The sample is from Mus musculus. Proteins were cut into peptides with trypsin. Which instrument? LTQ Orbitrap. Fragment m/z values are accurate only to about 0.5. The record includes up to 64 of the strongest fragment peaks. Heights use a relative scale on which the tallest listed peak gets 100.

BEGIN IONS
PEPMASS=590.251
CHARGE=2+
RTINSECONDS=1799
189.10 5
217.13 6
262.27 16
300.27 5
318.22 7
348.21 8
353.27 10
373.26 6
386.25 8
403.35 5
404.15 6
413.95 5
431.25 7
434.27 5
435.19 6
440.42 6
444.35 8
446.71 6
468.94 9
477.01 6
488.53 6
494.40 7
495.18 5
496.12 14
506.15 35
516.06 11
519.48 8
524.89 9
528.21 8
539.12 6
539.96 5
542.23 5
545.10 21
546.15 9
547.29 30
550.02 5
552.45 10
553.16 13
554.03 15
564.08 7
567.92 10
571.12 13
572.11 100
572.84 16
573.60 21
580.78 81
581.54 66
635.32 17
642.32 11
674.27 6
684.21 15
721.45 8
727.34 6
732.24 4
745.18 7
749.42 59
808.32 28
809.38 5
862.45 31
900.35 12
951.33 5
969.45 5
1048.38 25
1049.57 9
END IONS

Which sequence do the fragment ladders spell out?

The neutral mass calculated from the precursor m/z 590.251 and charge 2+ is 1178.487 Da.

For the y series, read from the C-terminus and start from water plus a proton (19.018):
y2 262.27: +243.25 = a gap that may be D + K/Q, or E + N, or G + W, or R + S (this step gives no order)
y4 506.15: +243.88 = a gap that may be D + E, or F + P, or L/I + M, or M(+15.99) + P (this step gives no order)
y5 635.32: +129.17 = E
y6 749.42: +114.10 = N
y7 862.45: +113.03 = L/I
y 1048.38: +185.93 = a gap that may be W, or A + D, or E + G, or S + V (this step gives no order)
The whole peptide (MH+) lies 131.11 above the last y ion, matching M

b ions: N-terminus first, starting mass one proton (1.007):
b2 189.10: +188.09 = a gap that may be G + M, or S + T (this step gives no order)
b4 431.25: +242.15 = a gap that may be E + L/I, or K/Q + N (this step gives no order)
b5 545.10: +113.85 = N
b6 674.27: +129.17 = E

Across the two ladders, b 189.10 to the complement of y 1048.38: 56.98 = G
Across the two ladders, b 189.10 to the complement of y 862.45: 128.95 = E

Together the steps give MGELNE{243.88}{243.25}, with each open stretch written as its mass. Each L may be isoleucine.

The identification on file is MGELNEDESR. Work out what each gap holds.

DE weighs 244.070, for the gap of 243.88.
SR weighs 243.133, for the gap of 243.25.
The whole peptide comes to 1178.487 Da, against 1178.487 measured.

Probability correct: 99%
Assigned peaks: b2+ at 189.10, y2+ at 262.27, b3-H2O+ at 300.27, y3-H2O+ at 373.26, a4+ at 403.35, b4+ at 431.25, y4+ at 506.15, y9++ at 524.89, b5-NH3+ at 528.21, b5+ at 545.10, b5+ isotope at 546.15, precursor-H2O++ at 580.78, y5+ at 635.32, b6+ at 674.27, y6-NH3+ at 732.24, y6+ at 749.42, y7+ at 862.45, b8-H2O+ at 900.35, y9+ at 1048.38, y9+ isotope at 1049.57